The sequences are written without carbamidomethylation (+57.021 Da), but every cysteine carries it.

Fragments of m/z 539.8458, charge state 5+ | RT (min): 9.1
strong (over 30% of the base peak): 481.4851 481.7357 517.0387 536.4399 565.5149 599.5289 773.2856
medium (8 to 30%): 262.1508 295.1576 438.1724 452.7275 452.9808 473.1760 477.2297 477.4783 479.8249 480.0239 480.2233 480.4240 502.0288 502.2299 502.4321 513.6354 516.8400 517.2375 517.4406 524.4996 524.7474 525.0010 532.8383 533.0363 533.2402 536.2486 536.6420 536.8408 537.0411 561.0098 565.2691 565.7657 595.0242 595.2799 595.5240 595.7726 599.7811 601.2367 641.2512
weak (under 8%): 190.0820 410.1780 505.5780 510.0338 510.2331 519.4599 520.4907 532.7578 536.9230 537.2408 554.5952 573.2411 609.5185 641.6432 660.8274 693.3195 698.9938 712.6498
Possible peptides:
#1 DGQHYGDDRHGHGGPPERHGRDSR (very likely, 90%)
PTMs: none
Elemental formula: C108H159N45O38
Calculated monoisotopic mass: 2694.1893 Da
Precursor error: +1.2 ppm
Matched intensity: 36%
Bond coverage: 9 of 23
Protein match: Scaffold attachment factor B2 (SAFB2, Q14151)
Residues: 796-819
Taxon: Homo sapiens
Precursor neutral mass: 2694.193 Da
Order not fixed by the main ion series: G2-Q3, G6-D7, D8-H10, G11-H12, G13-E17, R18-D22, S23-R24
Assignments: 262.1508 y2 | 295.1576 y7+++ | 410.1780 a4 | 438.1724 b4 | 479.8249 y21^5 | 480.0239 y21^5 isotope | 480.2233 y21^5 2nd isotope | 480.4240 y21^5 3rd isotope | 505.5780 y14+++ | 516.8400 y23^5 | 517.0387 y23^5 isotope | 517.2375 y23^5 2nd isotope | 517.4406 y23^5 3rd isotope | 536.4399 prec-NH3^5 | 536.6420 prec-NH3^5 isotope | 536.8408 prec-NH3^5 2nd isotope | 537.0411 prec-NH3^5 3rd isotope | 573.2411 a5 | 601.2367 b5 | 641.6432 y17+++ | 660.8274 y12++ | 698.9938 y19+++ | 773.2856 b7

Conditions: Taxonomy: Homo sapiens. Sample details: strain: U2OS; treatment: hydroxyurea; time: 2 h; extract: His10-SUMO-2 conjugate purification (denaturing). The proteins were cleaved with trypsin. For these spectra the fragmentation method was HCD.